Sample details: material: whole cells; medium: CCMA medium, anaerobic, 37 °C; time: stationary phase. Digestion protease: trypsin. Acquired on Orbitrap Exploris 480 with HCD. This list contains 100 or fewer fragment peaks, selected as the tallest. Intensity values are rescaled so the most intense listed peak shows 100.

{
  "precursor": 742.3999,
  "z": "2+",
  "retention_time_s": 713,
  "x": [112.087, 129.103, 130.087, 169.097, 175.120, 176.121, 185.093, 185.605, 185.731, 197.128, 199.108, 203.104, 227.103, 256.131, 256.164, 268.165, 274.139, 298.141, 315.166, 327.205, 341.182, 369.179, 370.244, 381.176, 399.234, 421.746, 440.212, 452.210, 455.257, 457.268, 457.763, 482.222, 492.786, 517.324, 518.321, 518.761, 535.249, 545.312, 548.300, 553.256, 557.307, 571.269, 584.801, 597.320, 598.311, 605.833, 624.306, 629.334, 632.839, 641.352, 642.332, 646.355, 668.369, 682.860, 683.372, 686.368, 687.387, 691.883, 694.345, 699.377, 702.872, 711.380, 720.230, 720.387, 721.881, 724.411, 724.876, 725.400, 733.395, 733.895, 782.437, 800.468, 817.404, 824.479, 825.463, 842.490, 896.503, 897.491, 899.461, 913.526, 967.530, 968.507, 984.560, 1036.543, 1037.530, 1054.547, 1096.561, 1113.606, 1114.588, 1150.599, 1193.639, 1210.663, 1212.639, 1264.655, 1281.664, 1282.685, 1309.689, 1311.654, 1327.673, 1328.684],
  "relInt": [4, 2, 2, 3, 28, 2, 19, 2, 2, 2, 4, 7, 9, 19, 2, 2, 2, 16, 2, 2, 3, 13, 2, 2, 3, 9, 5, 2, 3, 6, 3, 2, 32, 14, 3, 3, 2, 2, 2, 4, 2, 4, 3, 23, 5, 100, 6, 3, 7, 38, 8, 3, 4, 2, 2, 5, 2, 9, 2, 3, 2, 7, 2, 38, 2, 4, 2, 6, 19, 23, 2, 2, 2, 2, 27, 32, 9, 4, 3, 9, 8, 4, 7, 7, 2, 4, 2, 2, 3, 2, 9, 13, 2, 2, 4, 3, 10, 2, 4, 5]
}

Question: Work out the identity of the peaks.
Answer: 175.120 [y1]; 517.324 [y4]; 842.490 [y7]; 421.746 [y7^2]; 913.526 [y8]; 457.268 [y8^2]; 984.560 [y9]; 492.786 [y9^2]; 1113.606 [y10]; 557.307 [y10^2]; 1210.663 [y11]; 605.833 [y11^2]; 641.352 [y12^2]; 691.883 [y13^2]; 203.104 [b2]; 274.139 [b3]; 571.269 [b6]; 1309.689 [b13]; 629.334 [y5-NH3]; 824.479 [y7-H2O]; 825.463 [y7-NH3]; 896.503 [y8-NH3]; 967.530 [y9-NH3]; 548.300 [y10-H2O^2]; 1193.639 [y11-NH3]; 597.320 [y11-NH3^2]; 1264.655 [y12-NH3]; 632.839 [y12-NH3^2]; 683.372 [y13-NH3^2]; 185.093 [b2-H2O]; 256.131 [b3-H2O]; 482.222 [b5-H2O]; 553.256 [b6-H2O]; 624.306 [b7-H2O]; 733.395 [parent-H2O^2]; 733.895 [parent-NH3^2]; 169.097 [int. AP]; 197.128 [int. PV]; 199.108 [int. PE-CO]; 227.103 [int. PE]; 268.165 [int. APV]; 298.141 [int. APE]; 369.179 [int. APEA]; 112.087 [imm R-NH3]

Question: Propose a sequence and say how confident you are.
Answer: TTAPEAAPVESVRR
Certainty: 99%